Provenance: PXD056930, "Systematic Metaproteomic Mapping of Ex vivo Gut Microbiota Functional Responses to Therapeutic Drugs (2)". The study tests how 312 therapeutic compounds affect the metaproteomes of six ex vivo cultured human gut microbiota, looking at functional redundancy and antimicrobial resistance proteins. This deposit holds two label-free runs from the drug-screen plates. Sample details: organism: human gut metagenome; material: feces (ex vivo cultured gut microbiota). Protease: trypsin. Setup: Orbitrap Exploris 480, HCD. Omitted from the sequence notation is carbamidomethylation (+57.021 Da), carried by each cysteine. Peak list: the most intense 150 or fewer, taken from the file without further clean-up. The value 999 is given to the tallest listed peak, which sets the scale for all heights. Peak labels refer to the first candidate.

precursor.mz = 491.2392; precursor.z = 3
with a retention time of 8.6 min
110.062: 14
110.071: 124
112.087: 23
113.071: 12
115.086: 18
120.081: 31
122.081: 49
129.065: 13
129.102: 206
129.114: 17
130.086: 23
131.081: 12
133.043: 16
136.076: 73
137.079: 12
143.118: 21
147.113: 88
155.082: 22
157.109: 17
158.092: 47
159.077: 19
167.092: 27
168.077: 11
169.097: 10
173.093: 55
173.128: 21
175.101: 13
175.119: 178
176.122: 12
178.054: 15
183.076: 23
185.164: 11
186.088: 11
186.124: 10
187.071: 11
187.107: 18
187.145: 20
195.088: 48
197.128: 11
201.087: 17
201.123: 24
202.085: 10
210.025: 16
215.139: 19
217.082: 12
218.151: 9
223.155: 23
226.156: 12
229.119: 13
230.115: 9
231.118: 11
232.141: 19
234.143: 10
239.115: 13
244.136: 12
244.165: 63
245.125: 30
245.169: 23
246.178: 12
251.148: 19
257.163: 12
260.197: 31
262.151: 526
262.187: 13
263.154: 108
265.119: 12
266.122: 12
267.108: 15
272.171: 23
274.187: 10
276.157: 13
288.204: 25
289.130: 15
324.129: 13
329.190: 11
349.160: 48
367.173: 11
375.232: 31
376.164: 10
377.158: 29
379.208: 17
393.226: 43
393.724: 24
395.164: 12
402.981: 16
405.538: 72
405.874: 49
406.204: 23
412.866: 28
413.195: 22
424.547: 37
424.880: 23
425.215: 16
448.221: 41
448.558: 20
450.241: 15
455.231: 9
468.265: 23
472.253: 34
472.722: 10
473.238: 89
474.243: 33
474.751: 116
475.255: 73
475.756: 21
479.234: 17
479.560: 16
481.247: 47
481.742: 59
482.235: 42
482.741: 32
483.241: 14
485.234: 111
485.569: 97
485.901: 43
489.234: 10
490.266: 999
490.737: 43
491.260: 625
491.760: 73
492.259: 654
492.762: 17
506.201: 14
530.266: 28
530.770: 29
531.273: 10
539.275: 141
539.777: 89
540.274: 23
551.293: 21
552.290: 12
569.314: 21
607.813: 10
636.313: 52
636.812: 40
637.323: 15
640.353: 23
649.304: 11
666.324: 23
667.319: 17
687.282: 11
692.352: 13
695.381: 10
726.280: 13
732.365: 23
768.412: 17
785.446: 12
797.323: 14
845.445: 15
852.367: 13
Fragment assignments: Imm-H 110.071, Imm-R-NH3 112.087, Imm-R 129.114, Imm-Y 136.076, Imm-Y+i 137.079, y1-H2O 157.109, y1-NH3 158.092, a2 173.093, y1 175.119, y1+i 176.122, b2-H2O 183.076, b2 201.087, a3 230.115, internal-AGH 266.122, y2 272.171, internal-GHE 324.129, y6(2+) 329.190, a4 367.173, b4-H2O 377.158, y8(2+) 393.226, y8(2+)+i 393.724, b4 395.164, y11(3+) 405.538, y11(3+)+i 405.874, y11(3+)+2i 406.204, y12(3+) 424.547, y12(3+)+i 424.880, y12(3+)+2i 425.215, y13(3+) 448.221, y13(3+)+i 448.558, y4-NH3 468.265, y9(2+) 474.751, y9(2+)+i 475.255, y9(2+)+2i 475.756, precursor-H2O(3+) 485.234, precursor-H2O(3+)+i 485.569, precursor-H2O(3+)+2i 485.901, b5-H2O 506.201, y10-H2O(2+) 530.266, y10-NH3(2+) 530.770, y10-NH3(2+)+i 531.273, y10(2+) 539.275, y10(2+)+i 539.777, y10(2+)+2i 540.274, y5-NH3 569.314, y11(2+) 607.813, y12(2+) 636.313, y12(2+)+i 636.812, y6-NH3 640.353, b13(2+) 649.304, b6 687.282, b7-H2O 726.280, y8-NH3 768.412, y8 785.446, b8-H2O 797.323
Ranking:
* EAGHEYGAATGRPR	0.90
Calculated monoisotopic mass: 1470.6964 Da
Precursor neutral mass: 1470.696 Da